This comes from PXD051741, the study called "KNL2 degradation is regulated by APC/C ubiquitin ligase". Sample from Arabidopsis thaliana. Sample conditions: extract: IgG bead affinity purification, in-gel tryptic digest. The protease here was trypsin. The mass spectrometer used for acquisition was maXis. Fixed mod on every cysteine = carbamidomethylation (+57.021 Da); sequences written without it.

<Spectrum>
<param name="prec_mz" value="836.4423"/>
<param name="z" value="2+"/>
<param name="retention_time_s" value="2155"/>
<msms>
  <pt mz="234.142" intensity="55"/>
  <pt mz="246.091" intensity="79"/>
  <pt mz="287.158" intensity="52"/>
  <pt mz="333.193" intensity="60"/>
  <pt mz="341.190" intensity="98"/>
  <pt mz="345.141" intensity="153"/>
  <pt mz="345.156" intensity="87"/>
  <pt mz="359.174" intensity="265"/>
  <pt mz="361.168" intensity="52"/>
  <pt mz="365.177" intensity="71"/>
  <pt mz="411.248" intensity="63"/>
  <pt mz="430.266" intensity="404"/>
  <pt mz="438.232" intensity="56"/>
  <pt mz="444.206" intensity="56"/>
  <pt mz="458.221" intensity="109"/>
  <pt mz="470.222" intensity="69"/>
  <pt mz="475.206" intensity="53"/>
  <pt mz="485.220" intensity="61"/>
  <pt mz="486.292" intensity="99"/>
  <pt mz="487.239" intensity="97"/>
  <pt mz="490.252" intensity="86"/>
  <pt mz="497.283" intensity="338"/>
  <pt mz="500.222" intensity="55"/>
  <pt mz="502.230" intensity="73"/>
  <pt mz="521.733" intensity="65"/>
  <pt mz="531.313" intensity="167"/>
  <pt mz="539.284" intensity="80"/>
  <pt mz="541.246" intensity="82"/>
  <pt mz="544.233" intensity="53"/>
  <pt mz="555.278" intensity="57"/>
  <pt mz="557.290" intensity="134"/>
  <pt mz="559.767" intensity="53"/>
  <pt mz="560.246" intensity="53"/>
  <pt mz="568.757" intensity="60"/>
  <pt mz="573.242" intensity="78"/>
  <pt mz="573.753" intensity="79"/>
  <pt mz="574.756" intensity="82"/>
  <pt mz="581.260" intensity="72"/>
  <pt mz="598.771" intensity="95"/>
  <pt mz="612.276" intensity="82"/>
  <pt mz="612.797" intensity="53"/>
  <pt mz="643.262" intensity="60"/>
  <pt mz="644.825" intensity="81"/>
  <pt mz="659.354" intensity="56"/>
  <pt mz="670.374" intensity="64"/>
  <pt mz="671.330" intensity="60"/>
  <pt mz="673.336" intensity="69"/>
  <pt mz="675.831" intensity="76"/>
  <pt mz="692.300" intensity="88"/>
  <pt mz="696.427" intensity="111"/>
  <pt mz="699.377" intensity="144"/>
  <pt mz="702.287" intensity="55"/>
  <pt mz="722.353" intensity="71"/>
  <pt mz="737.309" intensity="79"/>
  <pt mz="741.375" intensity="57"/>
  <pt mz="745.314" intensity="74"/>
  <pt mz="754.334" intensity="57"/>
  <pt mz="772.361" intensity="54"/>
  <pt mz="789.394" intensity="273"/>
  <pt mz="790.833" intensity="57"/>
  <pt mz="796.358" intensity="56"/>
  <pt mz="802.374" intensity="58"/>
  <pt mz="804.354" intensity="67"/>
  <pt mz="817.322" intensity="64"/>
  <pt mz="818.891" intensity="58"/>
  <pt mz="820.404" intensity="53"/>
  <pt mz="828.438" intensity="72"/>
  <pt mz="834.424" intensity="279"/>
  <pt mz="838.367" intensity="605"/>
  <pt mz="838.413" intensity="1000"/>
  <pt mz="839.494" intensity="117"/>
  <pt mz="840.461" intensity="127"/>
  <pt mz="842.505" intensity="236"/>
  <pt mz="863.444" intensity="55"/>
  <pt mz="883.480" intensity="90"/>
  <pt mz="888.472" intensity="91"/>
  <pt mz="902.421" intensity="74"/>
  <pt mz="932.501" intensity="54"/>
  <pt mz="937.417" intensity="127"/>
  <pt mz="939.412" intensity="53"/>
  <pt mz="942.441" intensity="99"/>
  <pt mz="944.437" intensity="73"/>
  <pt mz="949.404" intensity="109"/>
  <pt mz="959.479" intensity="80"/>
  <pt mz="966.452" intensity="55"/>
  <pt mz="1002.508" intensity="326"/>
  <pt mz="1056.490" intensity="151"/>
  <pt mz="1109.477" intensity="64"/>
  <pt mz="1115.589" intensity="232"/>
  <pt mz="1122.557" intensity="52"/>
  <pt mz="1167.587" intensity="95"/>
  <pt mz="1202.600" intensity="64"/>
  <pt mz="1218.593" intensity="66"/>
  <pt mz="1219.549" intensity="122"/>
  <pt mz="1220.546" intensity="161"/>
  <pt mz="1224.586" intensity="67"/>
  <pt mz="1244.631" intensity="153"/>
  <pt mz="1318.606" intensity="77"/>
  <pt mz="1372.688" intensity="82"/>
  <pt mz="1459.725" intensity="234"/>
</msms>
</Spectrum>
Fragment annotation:
mz,ion
430.27,y4
1002.51,y9
789.39,y7
1459.73,y13
1115.59,y10
531.31,y5
345.14,int SQE
1244.63,y11
557.29,b5
458.22,int ISQE
888.47,y8
883.48,b8
1372.69,y12
539.28,b5-H2O
670.37,b6
234.14,y2
772.36,y7-NH3
ID: VISQELNVEETPVSK
Certainty: 99%
Other candidates: -
Mods: none
Molecular formula: C72H122N18O27
Mass error: -1.6 ppm
Intensity explained: 24%
Cleavages seen: 10 of 14
Observed mass: 1670.870 Da
Order not shown by the fragments: V1-I2, P12-V13, S14-K15